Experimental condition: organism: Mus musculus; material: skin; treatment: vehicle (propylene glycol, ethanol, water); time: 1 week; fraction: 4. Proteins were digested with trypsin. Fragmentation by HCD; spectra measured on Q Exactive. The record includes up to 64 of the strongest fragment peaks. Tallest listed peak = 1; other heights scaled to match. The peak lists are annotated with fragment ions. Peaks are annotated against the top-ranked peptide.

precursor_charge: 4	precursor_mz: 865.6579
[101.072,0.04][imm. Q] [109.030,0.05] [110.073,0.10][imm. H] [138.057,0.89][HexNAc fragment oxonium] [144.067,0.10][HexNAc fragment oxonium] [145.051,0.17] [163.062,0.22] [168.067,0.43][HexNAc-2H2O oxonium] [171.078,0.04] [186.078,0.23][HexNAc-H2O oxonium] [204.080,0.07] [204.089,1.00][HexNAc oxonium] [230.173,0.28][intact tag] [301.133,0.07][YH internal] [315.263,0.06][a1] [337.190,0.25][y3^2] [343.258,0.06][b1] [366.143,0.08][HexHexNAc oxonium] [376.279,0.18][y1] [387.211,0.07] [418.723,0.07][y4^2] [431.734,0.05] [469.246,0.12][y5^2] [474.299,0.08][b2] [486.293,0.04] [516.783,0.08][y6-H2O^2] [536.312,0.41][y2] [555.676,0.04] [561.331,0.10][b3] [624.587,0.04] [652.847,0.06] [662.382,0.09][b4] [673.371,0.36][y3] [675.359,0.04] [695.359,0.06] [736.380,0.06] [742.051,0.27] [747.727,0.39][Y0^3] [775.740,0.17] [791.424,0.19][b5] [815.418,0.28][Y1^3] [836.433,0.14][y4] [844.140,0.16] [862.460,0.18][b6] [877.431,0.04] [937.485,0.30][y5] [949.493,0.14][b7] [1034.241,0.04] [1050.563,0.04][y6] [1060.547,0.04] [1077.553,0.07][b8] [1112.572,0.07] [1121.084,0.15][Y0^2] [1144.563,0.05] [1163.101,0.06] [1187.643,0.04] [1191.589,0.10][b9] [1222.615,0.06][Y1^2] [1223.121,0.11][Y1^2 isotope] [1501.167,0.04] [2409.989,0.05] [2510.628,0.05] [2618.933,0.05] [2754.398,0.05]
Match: (tmt)-LMSTEASQNITYHC(cam)K(tmt), glycosylated (about 1216 Da of glycan, composition uncertain), taking the precursor as the M+2 isotope peak - 90%